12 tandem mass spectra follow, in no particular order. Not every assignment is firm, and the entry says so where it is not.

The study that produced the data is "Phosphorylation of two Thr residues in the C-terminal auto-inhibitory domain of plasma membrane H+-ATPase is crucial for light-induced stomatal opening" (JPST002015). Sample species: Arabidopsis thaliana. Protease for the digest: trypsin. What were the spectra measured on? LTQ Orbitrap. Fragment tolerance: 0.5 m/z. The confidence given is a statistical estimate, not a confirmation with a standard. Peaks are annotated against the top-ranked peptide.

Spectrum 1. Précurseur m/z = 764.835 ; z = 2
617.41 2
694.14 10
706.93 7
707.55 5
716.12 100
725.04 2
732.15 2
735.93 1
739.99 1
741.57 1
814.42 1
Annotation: 814.42 b7-H3PO4; 716.12 precursor-H3PO4 2+
Peptide: RKETS[Phospho]DDEELAR
Match confidence: tentative, 45%
Alternatives: RKET[Phospho]SDDEELAR, doubtful, 15%

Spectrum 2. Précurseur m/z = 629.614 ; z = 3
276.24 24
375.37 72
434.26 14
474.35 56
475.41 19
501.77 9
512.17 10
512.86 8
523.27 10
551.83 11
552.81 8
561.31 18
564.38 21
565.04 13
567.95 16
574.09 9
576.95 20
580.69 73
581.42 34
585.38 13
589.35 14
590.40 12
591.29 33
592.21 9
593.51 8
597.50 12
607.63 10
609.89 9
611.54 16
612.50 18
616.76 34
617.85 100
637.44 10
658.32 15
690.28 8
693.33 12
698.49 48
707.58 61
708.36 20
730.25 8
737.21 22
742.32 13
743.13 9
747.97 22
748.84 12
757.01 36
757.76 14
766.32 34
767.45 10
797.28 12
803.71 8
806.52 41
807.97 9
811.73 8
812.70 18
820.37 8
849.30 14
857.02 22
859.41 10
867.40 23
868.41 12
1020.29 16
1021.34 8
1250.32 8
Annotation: 276.24 y2 +TR; 375.37 y3 +V; 474.35 y4 +V; 637.44 y5 +Y; 766.32 y6 +E; 867.40 y7 +T; 434.26 y7 2+; 742.32 b6; 1020.29 b8 +FM; 561.31 b9 2+ +T; 1250.32 b10 +E; 707.58 b11 2+ +Y; 757.01 b12 2+ +V; 806.52 b13 2+ +V; 857.02 b14 2+ +T; 501.77 b8-H2O 2+; 512.17 b9-H3PO4 2+; 576.95 b10-H3PO4 2+; 616.76 b10-H2O 2+; 658.32 b11-H3PO4 2+; 698.49 b11-H2O 2+; 747.97 b12-H2O 2+; 797.28 b13-H2O 2+; 807.97 b14-H3PO4 2+; 475.41 y4 isotope; 767.45 y6 isotope; 868.41 y7 isotope; 1021.34 b8 isotope
Peptide: TKS[Phospho]ETDFMTEYVVTR
Match confidence: tentative, 55%
Alternatives: T[Phospho]KSETDFMTEYVVTR, doubtful, 25%; TKSET[Phospho]DFMTEYVVTR, doubtful, 15%

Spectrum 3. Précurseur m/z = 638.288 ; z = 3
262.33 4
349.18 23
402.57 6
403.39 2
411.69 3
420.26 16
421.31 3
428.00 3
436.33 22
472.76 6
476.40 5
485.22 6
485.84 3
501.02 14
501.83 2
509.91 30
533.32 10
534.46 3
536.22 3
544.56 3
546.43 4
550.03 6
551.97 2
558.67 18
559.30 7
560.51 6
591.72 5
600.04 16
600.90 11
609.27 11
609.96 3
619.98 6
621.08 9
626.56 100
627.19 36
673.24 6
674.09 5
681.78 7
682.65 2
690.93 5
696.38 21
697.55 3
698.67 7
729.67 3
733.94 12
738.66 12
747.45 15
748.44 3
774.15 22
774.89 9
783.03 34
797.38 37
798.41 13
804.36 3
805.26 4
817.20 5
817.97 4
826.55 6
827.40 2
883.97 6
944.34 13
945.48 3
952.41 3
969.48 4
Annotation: 349.18 y3 +SDK; 420.26 y4 +A; 533.32 y5 +L; 696.38 y6 +Y; 797.38 y7 +T; 944.34 y8 +F; 472.76 y8 2+; 546.43 y9 2+ +F; 411.69 b7 2+; 969.48 b8 +F; 485.22 b8 2+; 558.67 b9 2+ +F; 690.93 b11 2+ +TY; 747.45 b12 2+ +L; 783.03 b13 2+ +A; 826.55 b14 2+ +S; 804.36 b7-H2O; 805.26 b7-NH3; 952.41 b8-NH3; 436.33 b8-H3PO4 2+; 509.91 b9-H3PO4 2+; 733.94 b13-H3PO4 2+; 774.15 b13-H2O 2+; 609.27 b10 2+ or b6-H3PO4; 421.31 y4 isotope; 534.46 y5 isotope; 697.55 y6 isotope; 798.41 y7 isotope; 945.48 y8 isotope
Peptide: QRSS[Phospho]PADFFTYLASDK
Match confidence: leaning, 80%
Alternatives: QRS[Phospho]SPADFFTYLASDK, doubtful, 20%

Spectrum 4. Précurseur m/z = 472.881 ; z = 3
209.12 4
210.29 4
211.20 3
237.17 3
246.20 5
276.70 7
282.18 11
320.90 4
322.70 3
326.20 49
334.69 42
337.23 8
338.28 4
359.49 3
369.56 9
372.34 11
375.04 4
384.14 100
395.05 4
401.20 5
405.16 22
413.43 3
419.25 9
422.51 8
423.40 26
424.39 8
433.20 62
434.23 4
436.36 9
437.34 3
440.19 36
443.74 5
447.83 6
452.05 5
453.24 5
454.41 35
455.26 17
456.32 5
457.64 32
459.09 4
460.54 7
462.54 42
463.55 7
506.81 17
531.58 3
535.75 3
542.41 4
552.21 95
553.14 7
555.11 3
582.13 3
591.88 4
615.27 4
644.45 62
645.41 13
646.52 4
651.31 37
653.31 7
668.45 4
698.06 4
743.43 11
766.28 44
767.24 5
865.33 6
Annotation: 405.16 y3 +DDR; 552.21 y4 +F; 651.31 y5 +V; 326.20 y5 2+; 454.41 y8 2+ +SGI; 653.31 b6; 766.28 b7 +I; 865.33 b8 +V; 433.20 b8 2+; 506.81 b9 2+ +F; 334.69 b7-H3PO4 2+; 457.64 b9-H3PO4 2+; 384.14 b7 2+ or b8-H3PO4 2+; 440.19 precursor-H3PO4 3+; 553.14 y4 isotope; 767.24 b7 isotope
Peptide: RQGS[Phospho]SGIVFDDR
Match confidence: tentative, 55%
Alternatives: RQGSS[Phospho]GIVFDDR, tentative, 40%
From protein: Uncharacterized protein At1g15400 (At1g15400, Q9XI29)

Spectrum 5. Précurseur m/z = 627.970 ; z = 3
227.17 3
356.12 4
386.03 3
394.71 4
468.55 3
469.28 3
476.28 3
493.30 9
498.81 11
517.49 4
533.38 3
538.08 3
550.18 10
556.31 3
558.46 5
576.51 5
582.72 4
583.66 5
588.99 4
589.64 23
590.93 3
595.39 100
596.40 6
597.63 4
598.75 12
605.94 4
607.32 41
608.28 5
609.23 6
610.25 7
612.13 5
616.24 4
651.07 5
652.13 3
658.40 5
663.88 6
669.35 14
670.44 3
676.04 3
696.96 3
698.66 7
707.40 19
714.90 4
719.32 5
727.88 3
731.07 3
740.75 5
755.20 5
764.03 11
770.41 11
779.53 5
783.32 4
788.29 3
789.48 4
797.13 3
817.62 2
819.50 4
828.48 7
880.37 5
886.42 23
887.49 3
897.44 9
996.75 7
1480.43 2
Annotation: 719.32 y6; 886.42 y7 +S[Phospho]; 493.30 y8 2+ +V; 550.18 y9 2+ +N; 607.32 y10 2+ +N; 663.88 y11 2+ +L; 707.40 y12 2+ +S; 764.03 y13 2+ +I; 828.48 y14 2+ +E; 227.17 b2 +IL; 356.12 b3 +E; 469.28 b4 +I; 556.31 b5 +S; 669.35 b6 +L; 783.32 b7 +N; 897.44 b8 +N; 996.75 b9 +V; 498.81 b9 2+; 394.71 y7-H3PO4 2+; 558.46 y10-H3PO4 2+; 658.40 y12-H3PO4 2+; 714.90 y13-H3PO4 2+; 779.53 y14-H3PO4 2+; 533.38 b10-H3PO4 2+; 595.39 precursor-H3PO4 3+; 670.44 b6 isotope
Peptide: ILEISLNNVS[Phospho]SDDLNR
Match confidence: fairly confident, 95%
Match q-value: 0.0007

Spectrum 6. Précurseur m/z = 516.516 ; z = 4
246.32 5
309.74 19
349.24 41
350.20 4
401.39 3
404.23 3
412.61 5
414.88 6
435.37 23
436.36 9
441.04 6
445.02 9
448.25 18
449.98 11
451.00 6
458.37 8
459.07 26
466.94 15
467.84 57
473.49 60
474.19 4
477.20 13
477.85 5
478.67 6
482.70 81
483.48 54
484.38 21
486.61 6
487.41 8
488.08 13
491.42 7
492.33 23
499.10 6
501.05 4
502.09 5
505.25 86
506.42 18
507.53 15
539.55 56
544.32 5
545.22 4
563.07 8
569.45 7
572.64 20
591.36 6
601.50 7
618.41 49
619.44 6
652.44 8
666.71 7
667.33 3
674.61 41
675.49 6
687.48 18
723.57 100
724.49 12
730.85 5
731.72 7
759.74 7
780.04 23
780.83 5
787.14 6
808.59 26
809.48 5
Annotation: 349.24 y3 +SSR; 448.25 y4 +V; 505.25 y5 +G; 618.41 y6 +L; 309.74 y6 2+; 652.44 b5; 445.02 b11 3+; 723.57 b12 2+ +I; 482.70 b12 3+; 780.04 b13 2+ +L; 808.59 b14 2+ +G; 539.55 b14 3+; 572.64 b15 3+ +V; 569.45 b10-H3PO4 2+; 674.61 b12-H3PO4 2+; 730.85 b13-H3PO4 2+; 350.20 y3 isotope; 506.42 y5 isotope; 619.44 y6 isotope
Peptide: KS[Phospho]IDKPPHHDPILGVSSR
Match confidence: confident, 99%
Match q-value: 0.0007

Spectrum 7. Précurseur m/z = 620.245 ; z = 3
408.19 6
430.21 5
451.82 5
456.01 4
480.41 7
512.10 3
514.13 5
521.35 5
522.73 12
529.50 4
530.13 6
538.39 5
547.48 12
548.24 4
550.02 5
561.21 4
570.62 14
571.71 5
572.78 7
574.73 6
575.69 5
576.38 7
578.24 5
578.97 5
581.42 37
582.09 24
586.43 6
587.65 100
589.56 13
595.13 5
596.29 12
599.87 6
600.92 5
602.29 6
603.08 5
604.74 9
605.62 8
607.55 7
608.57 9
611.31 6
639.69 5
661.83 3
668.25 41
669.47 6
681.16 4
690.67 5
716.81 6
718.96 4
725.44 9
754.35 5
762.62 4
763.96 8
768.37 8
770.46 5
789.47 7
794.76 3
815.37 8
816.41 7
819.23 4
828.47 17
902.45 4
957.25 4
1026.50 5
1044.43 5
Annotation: 480.41 y4; 611.31 y5 +M; 668.25 y6 +G; 815.37 y7 +F; 902.45 y8 +S; 957.25 b8; 1044.43 b9 +S; 522.73 b9 2+; 596.29 b10 2+ +F; 763.96 b13 2+ +GMF; 430.21 b8-H3PO4 2+; 547.48 b10-H3PO4 2+; 828.47 b14 2+ or b7; 587.65 precursor-H3PO4 3+
Peptide: NS[Phospho]SSKEDESFGMFEGK
Match confidence: leaning, 75%
Alternatives: NSS[Phospho]SKEDESFGMFEGK, doubtful, 15%; NSSS[Phospho]KEDESFGMFEGK, doubtful, 10%

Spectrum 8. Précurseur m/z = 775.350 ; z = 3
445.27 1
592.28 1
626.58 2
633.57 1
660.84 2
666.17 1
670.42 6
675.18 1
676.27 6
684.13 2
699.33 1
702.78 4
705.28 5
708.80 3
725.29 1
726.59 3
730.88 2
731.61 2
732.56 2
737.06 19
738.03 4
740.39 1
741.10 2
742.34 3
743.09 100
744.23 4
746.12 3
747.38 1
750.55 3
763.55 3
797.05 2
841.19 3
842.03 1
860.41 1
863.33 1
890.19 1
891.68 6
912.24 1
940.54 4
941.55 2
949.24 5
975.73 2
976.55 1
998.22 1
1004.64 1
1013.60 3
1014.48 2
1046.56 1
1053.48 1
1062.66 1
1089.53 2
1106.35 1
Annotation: 940.54 y16 2+; 841.19 y15-H3PO4 2+; 891.68 y16-H3PO4 2+; 949.24 y17-H3PO4 2+; 1013.60 y18-H3PO4 2+; 684.13 b13-H3PO4 2+; 743.09 precursor-H3PO4 3+
Peptide: LSEDTGS[Phospho]PHHHADILMVQEK
Match confidence: fairly confident, 95%
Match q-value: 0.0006

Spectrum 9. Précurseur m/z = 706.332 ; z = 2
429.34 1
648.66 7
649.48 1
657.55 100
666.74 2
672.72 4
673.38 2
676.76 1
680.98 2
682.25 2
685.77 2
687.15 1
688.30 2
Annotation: 657.55 precursor-H3PO4 2+
Peptide: KGQDAEQS[Phospho]LLSR
Match confidence: doubtful, 30%
Alternatives: KGQDAEQSLLS[Phospho]R, doubtful, 30%

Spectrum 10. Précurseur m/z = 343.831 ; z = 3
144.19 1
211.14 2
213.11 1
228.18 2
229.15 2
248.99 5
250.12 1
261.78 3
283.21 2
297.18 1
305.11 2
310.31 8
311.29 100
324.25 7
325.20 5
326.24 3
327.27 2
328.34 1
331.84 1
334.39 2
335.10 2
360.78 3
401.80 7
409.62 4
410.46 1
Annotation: 310.31 y2 +YK; 261.78 y4 2+ +PD; 401.80 y6 2+ +LS[Phospho]; 228.18 b2 +AR; 360.78 b6 2+; 211.14 b2-NH3; 324.25 b3-NH3; 311.29 precursor-H3PO4 3+
Peptide: ARLS[Phospho]PDYK
Match confidence: fairly confident, 95%
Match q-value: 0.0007

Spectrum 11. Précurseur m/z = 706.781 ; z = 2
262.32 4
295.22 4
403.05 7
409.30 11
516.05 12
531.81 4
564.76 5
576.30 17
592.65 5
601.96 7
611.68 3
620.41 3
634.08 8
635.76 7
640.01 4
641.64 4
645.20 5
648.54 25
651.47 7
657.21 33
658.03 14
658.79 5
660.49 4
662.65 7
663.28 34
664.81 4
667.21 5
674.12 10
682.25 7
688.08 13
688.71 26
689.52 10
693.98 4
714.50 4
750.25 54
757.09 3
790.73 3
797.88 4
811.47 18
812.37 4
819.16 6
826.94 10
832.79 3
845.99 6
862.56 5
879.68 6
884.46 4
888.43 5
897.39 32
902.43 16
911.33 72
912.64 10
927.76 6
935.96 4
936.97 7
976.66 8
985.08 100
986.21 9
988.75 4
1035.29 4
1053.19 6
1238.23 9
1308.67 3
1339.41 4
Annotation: 262.32 y2 +SR; 409.30 y3 +F; 750.25 y6 +S[Phospho]SS; 897.39 y7 +F; 620.41 y10 2+ +NDL; 403.05 b3 +[Acetyl]-MND; 516.05 b4 +L; 663.28 b5 +F; 1238.23 b10; 912.64 y8-H3PO4; 645.20 b5-H2O; 819.16 b7-H3PO4
Peptide: [Acetyl]-MNDLFS[Phospho]SSFSR
Match confidence: leaning, 70%
Alternatives: [Acetyl]-MNDLFSSS[Phospho]FSR, doubtful, 20%; [Acetyl]-MNDLFSS[Phospho]SFSR, doubtful, 5%
From protein: Syntaxin-121 (SYP121, Q9ZSD4)

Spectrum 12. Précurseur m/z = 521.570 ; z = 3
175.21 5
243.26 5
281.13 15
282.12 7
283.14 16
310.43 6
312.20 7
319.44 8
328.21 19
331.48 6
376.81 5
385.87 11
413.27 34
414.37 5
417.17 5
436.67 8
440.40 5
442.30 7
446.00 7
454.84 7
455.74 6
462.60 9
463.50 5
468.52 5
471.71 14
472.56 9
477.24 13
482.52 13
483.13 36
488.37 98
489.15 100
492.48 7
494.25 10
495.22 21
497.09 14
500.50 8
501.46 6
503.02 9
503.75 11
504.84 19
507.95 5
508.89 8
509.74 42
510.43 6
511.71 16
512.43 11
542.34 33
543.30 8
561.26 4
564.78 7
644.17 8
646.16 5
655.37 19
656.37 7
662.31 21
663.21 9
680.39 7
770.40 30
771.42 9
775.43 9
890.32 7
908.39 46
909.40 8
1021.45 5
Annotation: 175.21 y1 +R; 312.20 y2 +H; 413.27 y3 +T; 542.34 y4 +E; 655.37 y5 +L; 328.21 y5 2+; 770.40 y6 +D; 385.87 y6 2+; 442.30 y7 2+ +L; 564.78 y10 2+ +GST; 680.39 b6; 908.39 b8 +LD; 454.84 b8 2+; 1021.45 b9 +L; 511.71 b9 2+; 417.17 b3-H2O; 561.26 b5-H2O; 662.31 b6-H2O; 462.60 b9-H3PO4 2+; 489.15 precursor-H3PO4 3+; 414.37 y3 isotope; 543.30 y4 isotope; 656.37 y5 isotope; 663.21 b6-H2O isotope; 771.42 y6 isotope; 909.40 b8 isotope
Peptide: [Gln->pyro-Glu]-QRS[Phospho]GSTLDLETHR
Match confidence: fairly confident, 85%
Alternatives: [Gln->pyro-Glu]-QRSGS[Phospho]TLDLETHR, doubtful, 15%